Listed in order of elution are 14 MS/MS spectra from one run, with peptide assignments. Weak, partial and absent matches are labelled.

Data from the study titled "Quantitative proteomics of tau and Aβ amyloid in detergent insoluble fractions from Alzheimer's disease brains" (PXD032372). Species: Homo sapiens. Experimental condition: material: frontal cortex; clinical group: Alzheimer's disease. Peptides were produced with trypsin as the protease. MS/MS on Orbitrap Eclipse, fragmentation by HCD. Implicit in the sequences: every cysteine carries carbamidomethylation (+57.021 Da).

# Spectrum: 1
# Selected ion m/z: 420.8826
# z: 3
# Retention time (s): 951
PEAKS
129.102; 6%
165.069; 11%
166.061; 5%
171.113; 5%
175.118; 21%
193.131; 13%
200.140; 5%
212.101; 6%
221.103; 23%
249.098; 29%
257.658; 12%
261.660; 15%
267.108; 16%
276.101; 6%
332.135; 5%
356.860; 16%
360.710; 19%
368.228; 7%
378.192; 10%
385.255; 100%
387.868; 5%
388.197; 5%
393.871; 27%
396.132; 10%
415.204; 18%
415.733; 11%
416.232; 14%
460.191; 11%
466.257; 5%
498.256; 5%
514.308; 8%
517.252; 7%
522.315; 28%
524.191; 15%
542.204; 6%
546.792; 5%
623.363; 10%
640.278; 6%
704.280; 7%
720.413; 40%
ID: NLM[+15.9949]EKDPNKR, 0.90
Protein match: Calcium/calmodulin-dependent protein kinase type 1D (CAMK1D, Q8IU85)
Protein positions: 258-267
Explained peaks: 175.118 y1 | 200.140 a2 | 257.658 y4++ | 415.204 precursor-NH3+++ | 514.308 y4 | 517.252 y8++

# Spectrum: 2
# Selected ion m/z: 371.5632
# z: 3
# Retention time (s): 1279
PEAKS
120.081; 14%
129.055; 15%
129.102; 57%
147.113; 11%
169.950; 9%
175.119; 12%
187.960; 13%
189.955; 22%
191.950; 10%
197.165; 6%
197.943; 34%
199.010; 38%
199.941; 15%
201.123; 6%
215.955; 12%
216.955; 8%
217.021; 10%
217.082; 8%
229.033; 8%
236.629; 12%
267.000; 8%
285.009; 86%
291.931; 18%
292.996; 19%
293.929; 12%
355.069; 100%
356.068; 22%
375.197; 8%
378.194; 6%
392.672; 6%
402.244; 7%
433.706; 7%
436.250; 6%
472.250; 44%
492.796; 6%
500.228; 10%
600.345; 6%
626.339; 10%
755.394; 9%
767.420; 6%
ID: KLASLKPAER, 0.90
Protein match: Vacuolar protein sorting-associated protein 18 homolog (VPS18, Q9P253)
Protein positions: 476-485
Explained peaks: 175.119 y1 | 236.629 y4++ | 375.197 y3 | 436.250 y8++ | 472.250 y4 | 492.796 y9++ | 600.345 y5

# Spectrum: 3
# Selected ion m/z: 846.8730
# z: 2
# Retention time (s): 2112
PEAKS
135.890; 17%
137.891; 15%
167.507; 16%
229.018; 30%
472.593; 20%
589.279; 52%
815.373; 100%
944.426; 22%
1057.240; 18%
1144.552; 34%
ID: EGSTSSSLEPEPDTEK, 0.90
Protein match: Rho GTPase-activating protein 39 (ARHGAP39, Q9C0H5)
Protein positions: 133-148
Explained peaks: 589.279 y5 | 815.373 y7 | 944.426 y8 | 1144.552 y10

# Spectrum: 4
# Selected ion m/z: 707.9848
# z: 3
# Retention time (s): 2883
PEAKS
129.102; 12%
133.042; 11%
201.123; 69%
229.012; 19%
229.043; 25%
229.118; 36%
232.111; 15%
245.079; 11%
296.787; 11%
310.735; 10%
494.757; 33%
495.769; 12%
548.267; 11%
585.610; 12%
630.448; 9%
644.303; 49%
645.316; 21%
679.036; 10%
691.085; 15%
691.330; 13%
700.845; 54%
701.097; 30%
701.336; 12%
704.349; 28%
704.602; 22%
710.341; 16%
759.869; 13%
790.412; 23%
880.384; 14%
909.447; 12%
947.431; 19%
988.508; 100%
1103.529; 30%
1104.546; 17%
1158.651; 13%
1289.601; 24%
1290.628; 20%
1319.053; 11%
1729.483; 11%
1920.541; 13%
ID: VEDTCVEWDPTGGKGQESK, 0.90
Protein match: FSD1-like protein (FSD1L, Q9BXM9)
Protein positions: 315-333
Explained peaks: 129.102 y1-H2O | 133.042 imm C(cam) | 201.123 a2 | 229.118 b2 | 245.079 int(ED) | 494.757 y10++ | 548.267 y5 | 645.316 y12++ | 790.412 y8 | 880.384 b16++ | 947.431 y17++ | 988.508 y10 | 1103.529 y11 | 1289.601 y12

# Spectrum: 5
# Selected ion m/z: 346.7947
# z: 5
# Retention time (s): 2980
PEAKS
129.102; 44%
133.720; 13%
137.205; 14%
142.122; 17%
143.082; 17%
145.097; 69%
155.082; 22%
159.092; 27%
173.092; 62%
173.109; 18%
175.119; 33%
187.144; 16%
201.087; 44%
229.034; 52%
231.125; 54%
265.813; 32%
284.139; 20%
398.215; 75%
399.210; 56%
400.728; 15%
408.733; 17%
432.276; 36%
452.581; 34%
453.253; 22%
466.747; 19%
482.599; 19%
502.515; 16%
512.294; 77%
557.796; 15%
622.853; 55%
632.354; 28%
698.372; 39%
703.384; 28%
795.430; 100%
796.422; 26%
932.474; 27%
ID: ITAAEALKHPWISHR, 0.99
Protein match: Calcium/calmodulin-dependent protein kinase type II subunit alpha (CAMK2A, Q9UQM7)
Protein positions: 260-274
Explained peaks: 143.082 int(AA) | 145.097 int(TA-CO) | 155.082 int(TA-H2O) | 159.092 imm W | 173.092 int(TA) | 175.119 y1 | 187.144 a2 | 201.087 int(AE) | 265.813 y6+++ | 284.139 int(PW) | 398.215 y6++ | 399.210 y3 | 466.747 y7++ | 512.294 y4 | 622.853 y10++ | 698.372 y5 | 795.430 y6

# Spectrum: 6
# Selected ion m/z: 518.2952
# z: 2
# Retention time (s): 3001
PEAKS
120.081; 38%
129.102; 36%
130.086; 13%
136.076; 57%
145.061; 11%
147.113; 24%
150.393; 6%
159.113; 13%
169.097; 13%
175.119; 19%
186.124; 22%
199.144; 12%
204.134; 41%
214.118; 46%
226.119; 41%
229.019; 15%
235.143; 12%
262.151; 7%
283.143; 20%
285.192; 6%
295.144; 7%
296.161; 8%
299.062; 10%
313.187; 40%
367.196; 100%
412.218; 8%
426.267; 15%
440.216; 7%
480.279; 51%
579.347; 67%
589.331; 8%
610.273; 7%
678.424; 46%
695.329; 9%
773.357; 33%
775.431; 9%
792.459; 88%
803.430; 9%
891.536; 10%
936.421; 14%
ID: GSVNVVIYGK, 0.99
Protein match: Rap guanine nucleotide exchange factor 4 (RAPGEF4, Q8WZA2)
Protein positions: 400-409
Explained peaks: 129.102 y1-H2O | 130.086 y1-NH3 | 136.076 imm Y | 145.061 b2 | 147.113 y1 | 186.124 y2-H2O | 199.144 int(VV) | 204.134 y2 | 214.118 int(VN) | 226.119 b3-H2O | 313.187 int(VNV) | 367.196 y3 | 426.267 int(NVVI) | 440.216 b5-NH3 | 480.279 y4 | 579.347 y5 | 678.424 y6 | 775.431 y7-NH3 | 792.459 y7 | 891.536 y8

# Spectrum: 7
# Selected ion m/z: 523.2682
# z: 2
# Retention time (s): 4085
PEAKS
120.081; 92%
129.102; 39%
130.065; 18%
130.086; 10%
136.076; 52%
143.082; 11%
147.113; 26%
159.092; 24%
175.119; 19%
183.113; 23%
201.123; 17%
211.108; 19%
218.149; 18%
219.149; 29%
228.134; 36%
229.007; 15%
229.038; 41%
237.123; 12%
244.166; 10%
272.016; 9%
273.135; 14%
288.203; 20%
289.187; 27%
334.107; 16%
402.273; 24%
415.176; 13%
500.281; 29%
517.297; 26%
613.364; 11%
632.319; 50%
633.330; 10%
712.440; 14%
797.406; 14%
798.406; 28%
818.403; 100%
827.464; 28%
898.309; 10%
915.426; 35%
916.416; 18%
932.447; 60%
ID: INWDDLAAK, 0.99
Protein match: Ribosomal protein S6 kinase alpha-5 (RPS6KA5, O75582)
Protein positions: 321-329
Explained peaks: 129.102 y1-H2O | 130.086 y1-NH3 | 143.082 int(AA) | 147.113 y1 | 159.092 imm W | 201.123 y2-NH3 | 211.108 b2-NH3 | 218.149 y2 | 228.134 b2 | 289.187 y3 | 402.273 y4 | 517.297 y5 | 632.319 y6 | 818.403 y7 | 915.426 y8-NH3 | 932.447 y8

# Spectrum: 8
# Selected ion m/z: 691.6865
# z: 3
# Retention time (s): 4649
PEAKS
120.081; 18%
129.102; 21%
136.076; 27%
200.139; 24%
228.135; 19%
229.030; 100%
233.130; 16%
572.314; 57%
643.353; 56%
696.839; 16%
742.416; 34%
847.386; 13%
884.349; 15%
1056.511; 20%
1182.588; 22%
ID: SALNSESASELELVAPTQAR, 0.60
Explained peaks: 572.314 y5 | 643.353 y6 | 742.416 y7 | 847.386 b9

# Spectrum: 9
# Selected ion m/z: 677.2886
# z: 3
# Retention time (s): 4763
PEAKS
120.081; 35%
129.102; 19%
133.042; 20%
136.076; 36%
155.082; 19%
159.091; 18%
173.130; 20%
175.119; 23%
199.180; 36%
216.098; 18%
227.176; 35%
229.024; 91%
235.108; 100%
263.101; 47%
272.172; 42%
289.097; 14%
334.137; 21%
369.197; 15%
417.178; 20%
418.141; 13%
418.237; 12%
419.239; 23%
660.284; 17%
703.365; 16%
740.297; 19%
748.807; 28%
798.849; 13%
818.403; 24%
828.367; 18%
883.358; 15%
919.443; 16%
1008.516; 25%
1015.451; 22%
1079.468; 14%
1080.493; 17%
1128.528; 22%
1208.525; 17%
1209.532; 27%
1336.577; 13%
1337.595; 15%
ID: DFATVCQECTDFHFPR, 0.99
Protein match: Ferry endosomal RAB5 effector complex subunit 3 (FERRY3, Q9NQ89)
Protein positions: 345-360
Explained peaks: 120.081 imm F | 133.042 imm C(cam) | 175.119 y1 | 235.108 a2 | 263.101 b2 | 272.172 y2 | 289.097 int(CQ) | 334.137 b3 | 417.178 b4-H2O | 418.141 int(CQE) | 419.239 y3 | 660.284 y10-NH3++ | 703.365 y5 | 740.297 y11-NH3++ | 748.807 y11++ | 818.403 y6 | 919.443 y7 | 1079.468 y8 | 1208.525 y9 | 1336.577 y10

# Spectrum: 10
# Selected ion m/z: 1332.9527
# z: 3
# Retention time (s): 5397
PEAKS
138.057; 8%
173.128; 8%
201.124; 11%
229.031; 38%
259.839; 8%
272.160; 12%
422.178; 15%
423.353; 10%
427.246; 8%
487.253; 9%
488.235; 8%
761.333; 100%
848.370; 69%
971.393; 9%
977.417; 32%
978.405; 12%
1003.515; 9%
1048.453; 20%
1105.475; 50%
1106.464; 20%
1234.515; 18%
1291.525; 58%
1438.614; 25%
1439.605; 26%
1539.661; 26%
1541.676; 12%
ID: SLASQPTELNSEVLEQSQQSTSLTFGEGAESPGGQSCR, 0.90
Protein match: FERM, ARHGEF and pleckstrin domain-containing protein 1 (FARP1, Q9Y4F1)
Protein positions: 373-410
Explained peaks: 173.128 a2 | 201.124 b2 | 272.160 b3 | 422.178 y3 | 487.253 b5 | 761.333 y7 | 848.370 y8 | 977.417 y9 | 1048.453 y10 | 1105.475 y11 | 1234.515 y12 | 1291.525 y13 | 1438.614 y14 | 1539.661 y15

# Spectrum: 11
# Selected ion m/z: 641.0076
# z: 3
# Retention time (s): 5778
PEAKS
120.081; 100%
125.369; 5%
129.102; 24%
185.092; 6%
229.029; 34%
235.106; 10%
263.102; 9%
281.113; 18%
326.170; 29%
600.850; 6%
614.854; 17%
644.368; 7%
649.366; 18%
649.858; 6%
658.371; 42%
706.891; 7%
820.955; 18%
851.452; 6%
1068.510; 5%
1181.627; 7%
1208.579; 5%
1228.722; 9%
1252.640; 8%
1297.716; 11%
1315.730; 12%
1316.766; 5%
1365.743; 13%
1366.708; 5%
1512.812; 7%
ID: KFLALLREEGASPLDFD, 0.90
Protein match: Vesicle-fusing ATPase (NSF, P46459)
Protein positions: 728-744
Explained peaks: 120.081 imm F | 185.092 int(SP) | 263.102 y2-H2O | 281.113 y2 | 326.170 int(PLD) | 614.854 b11++ | 649.366 b12-H2O++ | 649.858 b12-NH3++ | 658.371 b12++ | 706.891 b13++ | 820.955 b15++ | 1228.722 b11 | 1297.716 b12-H2O | 1315.730 b12

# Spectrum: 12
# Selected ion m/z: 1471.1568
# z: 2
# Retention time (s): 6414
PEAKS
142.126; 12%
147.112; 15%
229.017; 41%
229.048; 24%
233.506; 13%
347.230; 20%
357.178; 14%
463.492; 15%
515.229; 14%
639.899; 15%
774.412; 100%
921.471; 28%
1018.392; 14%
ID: VEQLCSGAAYCQFM[+15.9949]DMLFPGCISLK, 0.30 / VEQLCSGAAYCQFMDM[+15.9949]LFPGCISLK, 0.30
Explained peaks (first sequence): 147.112 y1 | 347.230 y3 | 357.178 b3 | 515.229 int(PGCIS) | 774.412 y7 | 921.471 y8

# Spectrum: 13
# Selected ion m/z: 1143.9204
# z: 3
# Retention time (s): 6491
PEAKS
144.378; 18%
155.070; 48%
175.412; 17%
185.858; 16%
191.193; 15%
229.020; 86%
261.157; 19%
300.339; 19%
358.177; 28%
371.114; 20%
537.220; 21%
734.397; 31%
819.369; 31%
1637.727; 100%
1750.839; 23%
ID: M[+15.9949]PIIQDALAVLTNAVIIPHSGWENSPLQDDR, 0.60
Explained peaks: 358.177 b3 | 819.369 y14++ | 1637.727 y14 | 1750.839 y15

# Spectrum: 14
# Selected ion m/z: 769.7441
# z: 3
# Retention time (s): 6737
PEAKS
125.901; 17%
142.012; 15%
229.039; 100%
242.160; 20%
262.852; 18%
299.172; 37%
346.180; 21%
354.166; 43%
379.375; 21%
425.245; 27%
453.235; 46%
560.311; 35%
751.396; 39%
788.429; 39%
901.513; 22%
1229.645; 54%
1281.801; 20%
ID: [-17.0265]-QLEVINAIVDPSGSLDLLTGNR, 0.90
Protein match: Centrosomal protein of 170 kDa protein B (CEP170B, Q9Y4F5)
Protein positions: 1505-1526
Explained peaks: 299.172 int(INA) | 346.180 y3 | 354.166 b3 | 453.235 b4 | 560.311 y5 | 751.396 b7 | 788.429 y7 | 901.513 y8 | 1229.645 y12